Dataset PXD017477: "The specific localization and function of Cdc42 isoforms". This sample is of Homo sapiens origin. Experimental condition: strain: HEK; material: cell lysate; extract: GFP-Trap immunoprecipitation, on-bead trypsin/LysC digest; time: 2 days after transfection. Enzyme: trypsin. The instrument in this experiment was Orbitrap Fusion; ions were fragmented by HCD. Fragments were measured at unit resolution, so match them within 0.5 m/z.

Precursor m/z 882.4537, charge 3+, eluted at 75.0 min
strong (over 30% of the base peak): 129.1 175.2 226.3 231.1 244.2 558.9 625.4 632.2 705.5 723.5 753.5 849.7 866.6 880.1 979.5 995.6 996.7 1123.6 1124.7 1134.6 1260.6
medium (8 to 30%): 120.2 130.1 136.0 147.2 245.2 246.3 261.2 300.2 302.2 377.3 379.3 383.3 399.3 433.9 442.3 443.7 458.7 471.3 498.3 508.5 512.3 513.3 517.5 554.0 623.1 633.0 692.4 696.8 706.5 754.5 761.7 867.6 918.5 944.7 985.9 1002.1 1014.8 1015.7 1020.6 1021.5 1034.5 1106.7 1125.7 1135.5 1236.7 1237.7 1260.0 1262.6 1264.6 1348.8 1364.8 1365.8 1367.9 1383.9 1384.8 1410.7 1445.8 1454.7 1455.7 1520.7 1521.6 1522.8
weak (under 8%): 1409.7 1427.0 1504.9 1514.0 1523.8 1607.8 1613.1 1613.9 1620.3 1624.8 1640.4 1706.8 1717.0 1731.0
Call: KHLNYTEFTQFLQELQLEHAR
Confidence: 99%
Close rivals: none close
Modified residues: none
Formula: C120H181N33O35
Precursor mass error: -0.2 ppm
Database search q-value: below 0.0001
Protein: Electrogenic aspartate/glutamate antiporter SLC25A12, mitochondrial (SLC25A12, O75746)
Species: Homo sapiens
Precursor neutral mass: 2644.339 Da
Residues the ladder does not order: K1-L3, N4-E7, T9-Q10
Assigned peaks: y1 (175.2); y2 (246.3); y3 (383.3); y4 (512.3); y5 (625.4); y6 (753.5); y6 2+ (377.3); y7 (866.6); y7 2+ (433.9); y8 (995.6); y8 2+ (498.3); y9 (1123.6); y10 (1236.7); y11 (1383.9); y11 2+ (692.4); b3 (379.3); b7 2+ (443.7); b8 2+ (517.5); b10 (1262.6); b10 2+ (632.2); b11 (1409.7); b11 2+ (705.5); b10-H2O 2+ (623.1); b12-H2O (1504.9); b16-H2O 2+ (1002.1); b12 3+ or b8-H2O 2+ (508.5); y9-NH3 or a9 (1106.7); b9 or y18 2+ (1134.6); immonium F (120.2); immonium Y (136.0); y6 iso1 (754.5); y7 iso1 (867.6); y8 iso1 (996.7); y9 iso1 (1124.7)